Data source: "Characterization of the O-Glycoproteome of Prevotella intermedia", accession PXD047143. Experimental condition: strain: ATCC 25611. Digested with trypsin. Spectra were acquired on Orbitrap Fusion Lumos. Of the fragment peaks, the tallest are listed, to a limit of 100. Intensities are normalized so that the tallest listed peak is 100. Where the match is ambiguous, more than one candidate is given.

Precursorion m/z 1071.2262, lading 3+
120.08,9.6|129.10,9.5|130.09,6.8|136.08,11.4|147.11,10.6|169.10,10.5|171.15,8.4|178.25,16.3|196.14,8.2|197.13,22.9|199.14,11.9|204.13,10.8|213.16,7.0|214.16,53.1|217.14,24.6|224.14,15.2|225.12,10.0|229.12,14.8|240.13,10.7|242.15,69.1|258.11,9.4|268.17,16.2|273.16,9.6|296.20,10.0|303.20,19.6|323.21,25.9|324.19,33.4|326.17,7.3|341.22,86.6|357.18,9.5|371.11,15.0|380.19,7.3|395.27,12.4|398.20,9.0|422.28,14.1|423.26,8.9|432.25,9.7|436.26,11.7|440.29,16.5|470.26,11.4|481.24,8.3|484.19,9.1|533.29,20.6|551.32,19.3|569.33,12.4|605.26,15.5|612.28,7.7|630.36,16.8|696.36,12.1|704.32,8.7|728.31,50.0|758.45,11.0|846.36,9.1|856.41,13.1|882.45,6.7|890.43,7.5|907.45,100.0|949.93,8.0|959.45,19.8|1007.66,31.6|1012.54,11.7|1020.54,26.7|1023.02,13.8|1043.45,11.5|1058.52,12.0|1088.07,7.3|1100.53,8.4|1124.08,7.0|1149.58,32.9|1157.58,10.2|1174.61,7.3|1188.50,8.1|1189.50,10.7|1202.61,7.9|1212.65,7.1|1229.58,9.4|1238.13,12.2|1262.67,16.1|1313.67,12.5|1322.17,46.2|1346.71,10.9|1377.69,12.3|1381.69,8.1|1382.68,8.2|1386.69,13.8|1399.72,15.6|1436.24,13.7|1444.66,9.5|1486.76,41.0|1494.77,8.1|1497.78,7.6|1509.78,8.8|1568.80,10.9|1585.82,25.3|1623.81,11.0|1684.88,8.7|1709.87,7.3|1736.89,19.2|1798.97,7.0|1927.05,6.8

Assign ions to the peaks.
* 147.11 = y1 +K
* 204.13 = y2 +G
* 303.20 = y3 +V
* 432.25 = y4 +E
* 533.29 = y5 +T
* 696.36 = y6 +Y
* 907.45 = y8 +PN
* 1020.54 = y9 +L
* 1149.58 = y10 +E
* 1262.67 = y11 +I
* 1399.72 = y12 +H
* 1486.76 = y13 +S
* 1585.82 = y14 +V
* 1684.88 = y15 +V
* 1202.61 = y22++
* 1238.13 = y23++ +A
* 1322.17 = y25++ +PA
* 1386.69 = y26++ +E
* 1436.24 = y27++ +V
* 242.15 = b2 +QL
* 341.22 = b3 +V
* 440.29 = b4 +V
* 569.33 = b5 +E
* 129.10 = y1-H2O
* 130.09 = y1-NH3
* 890.43 = y8-NH3
* 1568.80 = y14-NH3
* 1313.67 = y25-NH3++
* 1377.69 = y26-H2O++
* 224.14 = b2-H2O
* 225.12 = b2-NH3
* 323.21 = b3-H2O
* 324.19 = b3-NH3
* 422.28 = b4-H2O
* 423.26 = b4-NH3
* 551.32 = b5-H2O
* 214.16 = a2
* 169.10 = int(PA)
* 171.15 = int(VV-CO)
* 199.14 = int(VV)
* 213.16 = int(LV)
* 229.12 = int(VE)
* 240.13 = int(PAA)
* 326.17 = int(VEP)
* 380.19 = int(HIE)
* 398.20 = int(PAAGT)
* 605.26 = int(PNYTE)
* 704.32 = int(PNYTEV)
* 136.08 = imm(Y)

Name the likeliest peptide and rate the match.
QLVVEPAAGTTMSELVVSHIELPNYTEVGK, very strong